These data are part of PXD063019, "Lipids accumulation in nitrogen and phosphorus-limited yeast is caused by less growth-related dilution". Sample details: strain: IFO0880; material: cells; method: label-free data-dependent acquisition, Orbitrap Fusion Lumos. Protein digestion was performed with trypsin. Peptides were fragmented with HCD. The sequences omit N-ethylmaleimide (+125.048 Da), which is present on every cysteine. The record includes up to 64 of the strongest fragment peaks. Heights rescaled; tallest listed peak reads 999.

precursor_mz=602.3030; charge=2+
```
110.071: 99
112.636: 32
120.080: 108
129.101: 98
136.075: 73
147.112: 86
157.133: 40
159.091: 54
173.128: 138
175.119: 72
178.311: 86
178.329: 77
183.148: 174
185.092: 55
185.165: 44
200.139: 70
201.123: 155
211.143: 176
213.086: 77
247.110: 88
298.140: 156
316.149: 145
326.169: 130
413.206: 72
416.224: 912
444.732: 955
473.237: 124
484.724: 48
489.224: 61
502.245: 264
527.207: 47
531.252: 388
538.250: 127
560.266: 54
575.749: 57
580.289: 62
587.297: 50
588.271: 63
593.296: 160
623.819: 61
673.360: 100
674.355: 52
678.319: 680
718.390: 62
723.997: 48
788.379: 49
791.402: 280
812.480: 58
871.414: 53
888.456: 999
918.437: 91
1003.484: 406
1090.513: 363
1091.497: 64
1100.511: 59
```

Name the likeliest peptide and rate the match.
ISDPLFDPSGR (confidence 99%)

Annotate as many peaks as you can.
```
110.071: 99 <unassigned>
112.636: 32 <unassigned>
120.080: 108 <imm(F)>
129.101: 98 <unassigned>
136.075: 73 <unassigned>
147.112: 86 <unassigned>
157.133: 40 <unassigned>
159.091: 54 <unassigned>
173.128: 138 <a2>
175.119: 72 <y1>
178.311: 86 <unassigned>
178.329: 77 <unassigned>
183.148: 174 <internal-PL-CO>
185.092: 55 <internal-PS>
185.165: 44 <unassigned>
200.139: 70 <unassigned>
201.123: 155 <b2>
211.143: 176 <internal-PL>
213.086: 77 <internal-DP>
247.110: 88 <unassigned>
298.140: 156 <b3-H2O>
316.149: 145 <b3>
326.169: 130 <internal-DPL>
413.206: 72 <b4>
416.224: 912 <y4>
444.732: 955 <y8²⁺>
473.237: 124 <internal-DPLF>
484.724: 48 <unassigned>
489.224: 61 <unassigned>
502.245: 264 <y9²⁺>
527.207: 47 <unassigned>
531.252: 388 <y5>
538.250: 127 <unassigned>
560.266: 54 <unassigned>
575.749: 57 <unassigned>
580.289: 62 <unassigned>
587.297: 50 <unassigned>
588.271: 63 <unassigned>
593.296: 160 <prec-H2O²⁺>
623.819: 61 <unassigned>
673.360: 100 <b6>
674.355: 52 <unassigned>
678.319: 680 <y6>
718.390: 62 <unassigned>
723.997: 48 <unassigned>
788.379: 49 <b7>
791.402: 280 <y7>
812.480: 58 <unassigned>
871.414: 53 <unassigned>
888.456: 999 <y8>
918.437: 91 <unassigned>
1003.484: 406 <y9>
1090.513: 363 <y10>
1091.497: 64 <unassigned>
1100.511: 59 <unassigned>
```

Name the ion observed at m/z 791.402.
What appears at m/z 791.402 is y7, namely the last 7 residues (LFDPSGR), charge 1+.

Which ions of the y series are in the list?
y1, y4, y5, y6, y7, y8, y9 and y10.

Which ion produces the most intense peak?
m/z 888.456 is y8: the last 8 residues (PLFDPSGR), charge 1+.